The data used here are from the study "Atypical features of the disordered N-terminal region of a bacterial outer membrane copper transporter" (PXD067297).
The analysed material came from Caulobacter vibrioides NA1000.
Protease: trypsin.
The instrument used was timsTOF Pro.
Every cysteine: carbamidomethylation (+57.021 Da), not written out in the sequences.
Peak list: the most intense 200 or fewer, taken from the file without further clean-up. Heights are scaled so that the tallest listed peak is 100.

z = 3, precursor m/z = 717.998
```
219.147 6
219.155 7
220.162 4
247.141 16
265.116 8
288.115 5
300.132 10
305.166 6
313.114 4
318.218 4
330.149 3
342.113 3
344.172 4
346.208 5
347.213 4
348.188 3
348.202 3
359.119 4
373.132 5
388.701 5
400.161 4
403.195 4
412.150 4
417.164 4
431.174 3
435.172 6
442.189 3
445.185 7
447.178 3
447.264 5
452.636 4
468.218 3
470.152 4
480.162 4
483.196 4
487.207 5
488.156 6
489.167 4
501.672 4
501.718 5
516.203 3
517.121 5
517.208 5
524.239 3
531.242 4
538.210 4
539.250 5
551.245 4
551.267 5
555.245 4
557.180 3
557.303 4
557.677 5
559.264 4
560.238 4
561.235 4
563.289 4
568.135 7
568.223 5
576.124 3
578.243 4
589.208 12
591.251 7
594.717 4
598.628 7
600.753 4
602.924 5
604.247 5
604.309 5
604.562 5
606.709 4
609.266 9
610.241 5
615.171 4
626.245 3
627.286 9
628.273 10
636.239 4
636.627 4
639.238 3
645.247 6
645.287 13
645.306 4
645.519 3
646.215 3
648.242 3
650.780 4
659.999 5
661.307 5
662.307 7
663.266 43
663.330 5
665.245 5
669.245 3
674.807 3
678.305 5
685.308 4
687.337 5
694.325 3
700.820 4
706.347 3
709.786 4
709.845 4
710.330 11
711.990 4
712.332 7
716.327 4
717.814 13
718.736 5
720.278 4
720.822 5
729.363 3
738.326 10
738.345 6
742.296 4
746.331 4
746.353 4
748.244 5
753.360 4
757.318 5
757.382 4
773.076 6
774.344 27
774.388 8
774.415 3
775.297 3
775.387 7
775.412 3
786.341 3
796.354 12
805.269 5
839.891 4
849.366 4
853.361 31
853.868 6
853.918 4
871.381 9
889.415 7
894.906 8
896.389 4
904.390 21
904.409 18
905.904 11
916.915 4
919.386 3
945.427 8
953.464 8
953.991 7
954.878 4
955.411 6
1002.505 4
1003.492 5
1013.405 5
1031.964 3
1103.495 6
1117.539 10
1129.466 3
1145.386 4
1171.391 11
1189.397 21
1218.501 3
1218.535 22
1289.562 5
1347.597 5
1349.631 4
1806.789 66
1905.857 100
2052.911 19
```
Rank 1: VFVTDDGAETDLDLGHYER (prob. 99%)
Formula: C93H138N24O35
Intensity explained: 30%
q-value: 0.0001
Protein match: CTP synthase (pyrG, B8GW64)
Observed mass: 2150.972 Da
Peptide ends: one end was not made by the enzyme
Peak annotations: [(219.147, "a2"), (247.141, "b2"), (318.218, "a3"), (346.208, "b3"), (359.119, "internal DDGA"), (417.164, "internal AETD"), (447.264, "b4"), (559.264, "y9(2+)"), (661.307, "y5"), (700.820, "y12-H2O(2+)"), (709.845, "y12(2+)"), (711.990, "p-H2O(3+)"), (712.332, "p-NH3(3+)"), (716.327, "b7-H2O"), (738.345, "y13(2+)"), (774.388, "y6"), (775.387, "y6 13C"), (853.361, "y15(2+)"), (853.868, "y15(2+) 13C"), (889.415, "y7"), (894.906, "y16-H2O(2+)"), (1002.505, "y8"), (1117.539, "y9"), (1347.597, "y11"), (1806.789, "y16"), (1905.857, "y17"), (2052.911, "y18")]